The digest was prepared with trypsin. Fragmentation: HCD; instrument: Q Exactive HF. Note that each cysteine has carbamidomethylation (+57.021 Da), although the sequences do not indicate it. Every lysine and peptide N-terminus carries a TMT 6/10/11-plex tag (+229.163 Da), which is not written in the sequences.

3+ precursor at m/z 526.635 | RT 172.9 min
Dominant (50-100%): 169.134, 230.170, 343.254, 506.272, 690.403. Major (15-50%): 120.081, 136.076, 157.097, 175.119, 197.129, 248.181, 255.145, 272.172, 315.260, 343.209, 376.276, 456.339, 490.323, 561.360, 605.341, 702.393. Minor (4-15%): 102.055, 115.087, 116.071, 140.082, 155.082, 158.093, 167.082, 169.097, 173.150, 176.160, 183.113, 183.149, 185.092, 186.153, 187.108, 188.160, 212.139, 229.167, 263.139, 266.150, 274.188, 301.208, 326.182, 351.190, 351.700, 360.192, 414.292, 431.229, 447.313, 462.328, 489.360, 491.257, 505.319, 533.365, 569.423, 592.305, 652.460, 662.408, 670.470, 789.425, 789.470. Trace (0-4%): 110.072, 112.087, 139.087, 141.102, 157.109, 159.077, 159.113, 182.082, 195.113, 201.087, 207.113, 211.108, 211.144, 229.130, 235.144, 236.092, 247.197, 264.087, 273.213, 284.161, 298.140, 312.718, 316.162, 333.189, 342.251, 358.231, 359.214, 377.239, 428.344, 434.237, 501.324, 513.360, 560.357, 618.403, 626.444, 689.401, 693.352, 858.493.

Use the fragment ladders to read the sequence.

The precursor ion at m/z 526.635 carries charge 3+, so its neutral mass is 1576.883 Da.

y series read C-terminus first; origin at water plus a proton (19.018):
y1 175.119: +156.101 = R
y2 272.172: +97.053 = P
y3 343.209: +71.037 = A
y4 506.272: +163.063 = Y
y5 605.341: +99.069 = V
y6 702.393: +97.052 = P
y7 789.425: +87.032 = S
Whole peptide (MH+) minus the last y ion: 788.47 = an unread stretch

b ions in order from the N-terminus, measured from a proton (1.007):
b1 343.254: +342.247 = L/I with the terminal +229.16
b2 490.323: +147.069 = F
b3 561.360: +71.037 = A
b4 690.403: +129.043 = E
b5 789.470: +99.067 = V

IFAEVSPVYAPR matches; calculated mass 1576.882 Da. The masses do not tell L from I, so that choice is not read from the ladders.

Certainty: high, 99%
Assignments:
| m/z | ion |
|---|---|
| 175.119 | y1+ |
| 272.172 | y2+ |
| 343.209 | y3+ |
| 506.272 | y4+ |
| 605.341 | y5+ |
| 702.393 | y6+ |
| 351.700 | y6++ |
| 789.425 | y7+ |
| 343.254 | b1+ |
| 490.323 | b2+ |
| 561.360 | b3+ |
| 690.403 | b4+ |
| 789.470 | b5+ |
| 157.109 | y1-H2O+ |
| 158.093 | y1-NH3+ |
| 255.145 | y2-NH3+ |
| 326.182 | y3-NH3+ |
| 858.493 | b6-H2O+ |
| 315.260 | a1+ |
| 462.328 | a2+ |
| 533.365 | a3+ |
| 662.408 | a4+ |
| 141.102 | internal AP-CO |
| 157.097 | internal SP-CO |
| 159.113 | internal VS-CO |
| 167.082 | internal SP-H2O |
| 169.097 | internal AP |
| 169.134 | internal PV-CO |
| 185.092 | internal SP |
| 187.108 | internal VS |
| 197.129 | internal PV |
| 201.087 | internal AE |
| 235.144 | internal VY-CO |
| 263.139 | internal VY |
| 266.150 | internal VSP-H2O |
| 284.161 | internal VSP |
| 360.192 | internal PVY |
| 431.229 | internal PVYA |
| 102.055 | E immonium |
| 112.087 | R-NH3 immonium |
| 120.081 | F immonium |
| 136.076 | Y immonium |
| 230.170 | tag ion |